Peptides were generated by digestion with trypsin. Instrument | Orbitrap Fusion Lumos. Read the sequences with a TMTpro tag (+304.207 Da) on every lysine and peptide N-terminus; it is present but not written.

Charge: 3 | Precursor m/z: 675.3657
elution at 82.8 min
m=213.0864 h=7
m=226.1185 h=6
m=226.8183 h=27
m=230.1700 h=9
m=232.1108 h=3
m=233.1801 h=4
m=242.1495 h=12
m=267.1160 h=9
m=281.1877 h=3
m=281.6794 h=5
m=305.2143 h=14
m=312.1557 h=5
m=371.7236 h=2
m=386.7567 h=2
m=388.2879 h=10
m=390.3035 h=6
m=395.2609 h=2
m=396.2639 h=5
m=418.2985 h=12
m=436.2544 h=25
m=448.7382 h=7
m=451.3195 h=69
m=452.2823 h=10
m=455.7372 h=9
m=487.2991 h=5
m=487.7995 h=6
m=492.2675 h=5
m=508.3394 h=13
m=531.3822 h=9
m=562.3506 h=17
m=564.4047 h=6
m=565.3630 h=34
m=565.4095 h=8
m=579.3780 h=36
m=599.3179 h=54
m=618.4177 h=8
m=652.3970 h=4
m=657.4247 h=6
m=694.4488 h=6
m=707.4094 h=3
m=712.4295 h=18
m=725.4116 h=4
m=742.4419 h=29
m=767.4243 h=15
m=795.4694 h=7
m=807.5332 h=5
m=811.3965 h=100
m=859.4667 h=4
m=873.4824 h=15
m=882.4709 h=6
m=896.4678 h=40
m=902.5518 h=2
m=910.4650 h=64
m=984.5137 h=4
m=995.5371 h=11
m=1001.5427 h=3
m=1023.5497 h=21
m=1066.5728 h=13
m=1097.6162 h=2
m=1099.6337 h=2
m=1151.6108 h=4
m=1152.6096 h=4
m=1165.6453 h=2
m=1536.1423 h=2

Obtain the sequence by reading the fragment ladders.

The precursor ion at m/z 675.3657 carries charge 3+, so its neutral mass is 2023.075 Da.

y ions, from the C-terminus, starting at water plus a proton (19.018):
y1 451.3195: +432.3017 = K(+304.21)
y2 579.3780: +128.0585 = Q
y3 742.4419: +163.0639 = Y
y4 873.4824: +131.0405 = M
y5 1001.5427: +128.0603 = Q
MH+ - last y ion: 1022.54 = a stretch that the mass alone does not identify

The b ladder begins at 1.007 (a proton) and is read from the N-terminus:
b1 436.2544: +435.2471 = M with the terminal +304.21
b2 599.3179: +163.0635 = Y
b4 811.3965: +212.0786 = possibly D + P (order not shown)
b5 910.4650: +99.0685 = V
b6 1023.5497: +113.0847 = L/I
b7 1151.6108: +128.0611 = Q

What the steps support is MY[212.0786]VLQMYQK; they leave the rest open. L = Leu or Ile.

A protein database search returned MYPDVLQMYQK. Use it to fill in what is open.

212.0786 Da is PD, whose residues add up to 212.080.
Whole peptide: calculated 2023.077 Da, measured 2023.075.

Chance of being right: 99%
Peaks accounted for:
internal PD 213.0864
internal LQ 242.1495
y2-NH3 2+ 281.6794
cleaved tag 305.2143
internal PDV 312.1557
y3 2+ 371.7236
b1 436.2544
y1 451.3195
y2-NH3 562.3506
y2 579.3780
b2 599.3179
y3-NH3 725.4116
y3 742.4419
b4 811.3965
y4 873.4824
a5 882.4709
b5 910.4650
y5-NH3 984.5137
y5 1001.5427
b6 1023.5497
b7 1151.6108
b7 isotope 1152.6096